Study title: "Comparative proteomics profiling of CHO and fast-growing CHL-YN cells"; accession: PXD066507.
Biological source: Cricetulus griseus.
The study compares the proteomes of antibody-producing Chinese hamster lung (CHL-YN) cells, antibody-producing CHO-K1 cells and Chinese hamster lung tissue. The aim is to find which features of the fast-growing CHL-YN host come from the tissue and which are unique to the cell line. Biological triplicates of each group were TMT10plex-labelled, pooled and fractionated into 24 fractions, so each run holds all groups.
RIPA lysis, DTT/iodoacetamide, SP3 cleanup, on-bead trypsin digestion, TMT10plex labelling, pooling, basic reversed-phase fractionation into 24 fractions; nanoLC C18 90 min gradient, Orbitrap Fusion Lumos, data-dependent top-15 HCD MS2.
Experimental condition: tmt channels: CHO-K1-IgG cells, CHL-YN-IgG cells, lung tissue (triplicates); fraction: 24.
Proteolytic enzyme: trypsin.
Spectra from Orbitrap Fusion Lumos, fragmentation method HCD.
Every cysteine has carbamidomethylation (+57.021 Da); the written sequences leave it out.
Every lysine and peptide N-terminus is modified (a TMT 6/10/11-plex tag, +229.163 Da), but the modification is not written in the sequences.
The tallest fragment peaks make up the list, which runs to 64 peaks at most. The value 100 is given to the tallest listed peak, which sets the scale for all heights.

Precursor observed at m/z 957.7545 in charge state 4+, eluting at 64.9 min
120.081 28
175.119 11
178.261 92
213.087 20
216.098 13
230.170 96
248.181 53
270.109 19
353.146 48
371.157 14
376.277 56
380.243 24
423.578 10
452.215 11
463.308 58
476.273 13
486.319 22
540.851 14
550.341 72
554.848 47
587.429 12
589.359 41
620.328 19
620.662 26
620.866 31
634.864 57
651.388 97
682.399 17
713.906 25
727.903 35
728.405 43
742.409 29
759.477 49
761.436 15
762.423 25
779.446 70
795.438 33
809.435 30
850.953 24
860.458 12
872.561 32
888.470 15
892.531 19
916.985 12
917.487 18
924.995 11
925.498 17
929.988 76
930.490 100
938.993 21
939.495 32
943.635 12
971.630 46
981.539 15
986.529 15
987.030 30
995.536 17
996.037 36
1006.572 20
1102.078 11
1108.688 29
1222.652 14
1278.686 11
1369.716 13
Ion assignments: 930.490 = b12-H2O++ M+1; 651.388 = y4; 230.170 = tag ion; 929.988 = b12-H2O++; 550.341 = y3; 779.446 = y5; 463.308 = y2; 634.864 = b7++; 376.277 = y1; 759.477 = b3; 554.848 = b6++; 971.630 = b5; 728.405 = b8++ M+1; 996.037 = b13++ M+1; 727.903 = b8++; 939.495 = b12++ M+1; 872.561 = b4; 809.435 = b9++; 987.030 = b13-NH3++; 1108.688 = b6; 120.081 = imm(F); 762.423 = y5-NH3; 380.243 = b3++; 850.953 = b10-H2O++; 486.319 = b5++; 938.993 = b12++; 1006.572 = y7; 213.087 = int PD; 892.531 = y6; 270.109 = int PDG; 995.536 = b13++; 986.529 = b13-H2O++; 761.436 = y5-H2O; 888.470 = b11++; 371.157 = int PDGT; 1222.652 = y9; 216.098 = int TN; 1369.716 = y10; 587.429 = b1; 943.635 = a5; 423.578 = b7+++
Possible sequences:
1. KGDIVHCWYTGTLPDGTVFDTNIQTSSK	almost certain, 99%
Modifications: only the fixed ones | Molecular formula: C162[13C]12H270N39[15N]3O52S | Calculated monoisotopic mass: 3826.9809 Da | Precursor mass error: +2.1 ppm | Matched intensity: 72% | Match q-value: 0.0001